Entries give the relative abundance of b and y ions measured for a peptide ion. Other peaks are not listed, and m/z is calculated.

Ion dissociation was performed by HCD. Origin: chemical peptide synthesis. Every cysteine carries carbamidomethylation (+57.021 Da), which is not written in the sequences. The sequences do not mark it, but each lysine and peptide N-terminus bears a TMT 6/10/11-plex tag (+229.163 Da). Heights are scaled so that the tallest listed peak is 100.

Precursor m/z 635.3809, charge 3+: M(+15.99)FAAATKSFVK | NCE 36
376.276 74 y1
377.206 24 b1
475.344 35 y2
524.274 6 b2
533.855 58 y5^2
584.379 32 y6^2
595.311 7 b3
598.349 9 b7^2
619.897 39 y7^2
622.413 38 y3
641.865 6 b8^2
655.416 53 y8^2
666.348 8 b4
690.934 59 y9^2
709.445 55 y4
715.399 11 b9^2
737.385 5 b5
764.469 100 y10^2
1066.703 8 y5
1167.750 10 y6
1238.787 9 y7
1380.861 4 y9
1528.860 32 b10

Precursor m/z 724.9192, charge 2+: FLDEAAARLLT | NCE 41
120.066 3 y1
233.150 5 y2
377.239 60 b1
490.323 22 b2
502.335 6 y4
552.306 51 b8^2
573.372 6 y5
605.350 93 b3
608.848 8 b9^2
644.409 8 y6
665.390 6 b10^2
715.446 33 y7
734.392 85 b4
805.429 100 b5
844.489 74 y8
876.466 71 b6
947.504 34 b7
959.516 24 y9
1072.600 29 y10

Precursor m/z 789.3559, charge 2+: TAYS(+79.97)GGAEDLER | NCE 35
175.119 97 y1
304.162 9 y2
331.218 47 b1
402.255 39 b2
417.246 100 y3
532.273 34 y4
565.318 22 b3
661.315 4 y5
846.395 29 y8

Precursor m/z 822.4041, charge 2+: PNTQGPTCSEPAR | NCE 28
175.119 49 y1
246.156 2 y2
327.223 2 b1
343.209 100 y3
441.266 21 b2
472.251 7 y4
542.314 24 b3
559.283 7 y5
670.372 47 b4
719.314 6 y6
727.394 29 b5
824.446 2 b6
917.415 21 y8
925.494 13 b7
974.436 51 y9
1102.495 23 y10
1172.557 12 b9
1203.542 19 y11
1301.599 87 b10
1317.585 14 y12
1398.652 4 b11
1469.689 26 b12

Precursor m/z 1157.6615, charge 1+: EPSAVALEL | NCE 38
261.145 1 y2
359.213 100 b1
456.266 9 b2
543.298 31 b3
614.335 70 b4
713.403 46 b5
784.440 37 b6
897.524 10 b7
1026.567 5 b8

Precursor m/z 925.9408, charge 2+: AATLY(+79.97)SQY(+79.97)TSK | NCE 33
301.207 90 b1
372.244 100 b2
376.276 66 y1
463.308 46 y2
473.292 69 b3
564.355 43 y3
586.376 54 b4
775.841 2 y10^2
807.385 24 y4
829.406 38 b5
935.444 7 y5
1022.476 46 y6
1044.496 12 b7
1265.505 18 y7
1287.526 8 b8
1378.589 14 y8
1388.574 2 b9
1479.637 18 y9
1550.674 10 y10

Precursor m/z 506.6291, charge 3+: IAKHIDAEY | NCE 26
182.081 27 y1
311.124 4 y2
382.161 1 y3
386.278 12 b3^2
454.808 66 b4^2
497.188 1 y4
511.350 42 b5^2
568.863 71 b6^2
604.382 56 b7^2
668.903 100 b8^2

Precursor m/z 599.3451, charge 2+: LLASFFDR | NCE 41
175.119 100 y1
290.146 5 y2
343.254 40 b1
437.214 4 y3
456.338 25 b2
527.375 24 b3
584.283 3 y4
614.407 35 b4
671.315 6 y5
742.352 10 y6
761.476 11 b5
855.436 14 y7
908.544 2 b6
1023.571 8 b7

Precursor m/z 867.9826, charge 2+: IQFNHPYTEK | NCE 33
343.254 24 b1
376.276 29 y1
471.313 25 b2
505.318 12 y2
606.366 13 y3
618.381 13 b3
632.830 3 y8^2
696.859 10 y9^2
732.424 34 b4
769.429 11 y4
866.482 100 y5
869.483 53 b5
1003.541 11 y6
1117.584 11 y7
1129.599 4 b7
1264.652 10 y8
1392.711 6 y9

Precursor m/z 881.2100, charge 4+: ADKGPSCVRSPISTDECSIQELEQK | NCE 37
301.207 11 b1
376.276 100 y1
415.760 5 b4^2
416.234 25 b2
504.334 64 y2
576.327 7 b12^3
633.377 71 y3
677.363 53 b15^3
715.403 16 b9^2
720.377 46 b16^3
746.461 54 y4
773.721 34 b17^3
802.731 27 b18^3
840.426 12 b19^3
863.987 10 b12^2
875.504 62 y5
883.112 9 b20^3
907.503 7 b13^2
1003.562 32 y6
1015.541 60 b15^2
1080.062 23 b16^2
1160.077 13 b17^2
1203.593 34 b18^2

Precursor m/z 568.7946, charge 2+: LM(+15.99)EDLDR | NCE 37
175.119 100 y1
290.146 3 y2
343.254 19 b1
403.230 65 y3
490.290 4 b2
518.257 12 y4
619.332 3 b3
647.299 6 y5
734.359 17 b4
794.335 2 y6
847.443 3 b5
962.470 8 b6

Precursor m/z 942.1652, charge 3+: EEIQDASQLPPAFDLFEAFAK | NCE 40
359.213 15 b1
376.276 50 y1
447.313 48 y2
488.255 70 b2
594.381 40 y3
601.339 66 b3
665.418 38 y4
729.398 36 b4
791.429 12 y12^2
794.461 25 y5
844.425 100 b5
915.462 36 b6
941.529 23 y6
1002.494 30 b7
1054.613 13 y7
1130.553 39 b8
1169.640 7 y8
1243.637 17 b9
1316.709 5 y9
1387.746 3 y10
1484.799 4 y11
1581.851 7 y12

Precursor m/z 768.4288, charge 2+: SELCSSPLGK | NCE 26
317.202 24 b1
376.276 26 y1
433.297 44 y2
446.245 61 b2
546.381 6 y3
559.329 44 b3
643.434 100 y4
719.360 39 b4
730.466 36 y5
806.392 35 b5
817.498 43 y6
893.424 71 b6
977.529 48 y7
990.476 2 b7
1090.613 35 y8
1103.560 25 b8
1160.582 12 b9
1219.655 17 y9

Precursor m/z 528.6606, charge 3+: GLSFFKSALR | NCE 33
175.119 100 y1
475.803 8 y6^2
487.308 15 b3
549.337 15 y7^2
569.855 46 b6^2
592.853 15 y8^2
613.371 23 b7^2
634.376 15 b4
648.889 92 b8^2
649.395 62 y9^2
705.431 92 b9^2